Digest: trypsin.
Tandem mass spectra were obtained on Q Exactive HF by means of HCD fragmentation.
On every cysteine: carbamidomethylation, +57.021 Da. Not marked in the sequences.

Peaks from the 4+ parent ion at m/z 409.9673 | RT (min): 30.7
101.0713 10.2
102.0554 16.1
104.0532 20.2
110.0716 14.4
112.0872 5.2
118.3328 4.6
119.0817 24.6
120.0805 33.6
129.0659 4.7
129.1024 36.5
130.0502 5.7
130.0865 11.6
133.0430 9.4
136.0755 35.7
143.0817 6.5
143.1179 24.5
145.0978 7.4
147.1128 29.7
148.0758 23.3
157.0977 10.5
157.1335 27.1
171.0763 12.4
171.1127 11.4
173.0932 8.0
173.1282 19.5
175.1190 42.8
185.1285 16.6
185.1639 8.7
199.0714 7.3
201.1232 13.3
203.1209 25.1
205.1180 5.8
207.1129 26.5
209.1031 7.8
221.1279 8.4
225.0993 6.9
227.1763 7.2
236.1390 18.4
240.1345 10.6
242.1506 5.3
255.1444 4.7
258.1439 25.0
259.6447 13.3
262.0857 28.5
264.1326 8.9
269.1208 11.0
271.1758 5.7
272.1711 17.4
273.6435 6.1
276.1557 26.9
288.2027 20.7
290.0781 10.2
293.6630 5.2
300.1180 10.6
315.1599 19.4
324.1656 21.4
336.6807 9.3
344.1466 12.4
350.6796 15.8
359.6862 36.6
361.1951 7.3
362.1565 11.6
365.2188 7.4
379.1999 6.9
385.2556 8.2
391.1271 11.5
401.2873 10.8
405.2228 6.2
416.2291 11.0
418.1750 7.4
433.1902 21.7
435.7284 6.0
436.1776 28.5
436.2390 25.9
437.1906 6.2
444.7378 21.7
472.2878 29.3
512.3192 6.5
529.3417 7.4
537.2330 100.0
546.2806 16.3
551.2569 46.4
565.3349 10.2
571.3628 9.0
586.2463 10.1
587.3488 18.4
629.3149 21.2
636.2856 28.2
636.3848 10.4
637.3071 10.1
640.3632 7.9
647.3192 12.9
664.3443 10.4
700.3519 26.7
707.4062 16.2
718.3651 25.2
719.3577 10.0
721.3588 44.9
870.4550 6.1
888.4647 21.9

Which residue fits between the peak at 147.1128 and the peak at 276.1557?
That is a gap of 129.0429, so it matches glutamate (E) (residue mass 129.0426).

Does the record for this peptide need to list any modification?
Nope.

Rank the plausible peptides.
SHHALTAIGLVTCEK
Match probability: 99%
Other possibilities: -

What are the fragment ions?
147.1128 is y1 +K, 276.1557 is y2 +E, 537.2330 is y4 +TC, 269.1208 is y4++, 225.0993 is b2 +SH, 362.1565 is b3 +H, 433.1902 is b4 +A, 546.2806 is b5 +L, 273.6435 is b5++, 647.3192 is b6 +T, 324.1656 is b6++, 718.3651 is b7 +A, 359.6862 is b7++, 416.2291 is b8++ +I, 888.4647 is b9 +G, 444.7378 is b9++, 129.1024 is y1-H2O, 130.0865 is y1-NH3, 258.1439 is y2-H2O, 418.1750 is y3-H2O, 344.1466 is b3-H2O, 629.3149 is b6-H2O, 315.1599 is b6-H2O++, 700.3519 is b7-H2O, 350.6796 is b7-H2O++, 870.4550 is b9-H2O, 435.7284 is b9-H2O++, 242.1506 is AIG internal, 391.1271 is TCE internal, 102.0554 is E immonium, 110.0716 is H immonium, 133.0430 is C(cam) immonium

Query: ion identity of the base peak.
m/z 537.2330 is y4: the last 4 residues (TCEK), charge 1+.

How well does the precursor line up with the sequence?
theoretical_mz=409.9673; error=-0.1 ppm.

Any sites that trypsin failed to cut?
The peptide contains none.

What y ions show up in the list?
y1, y2 and y4.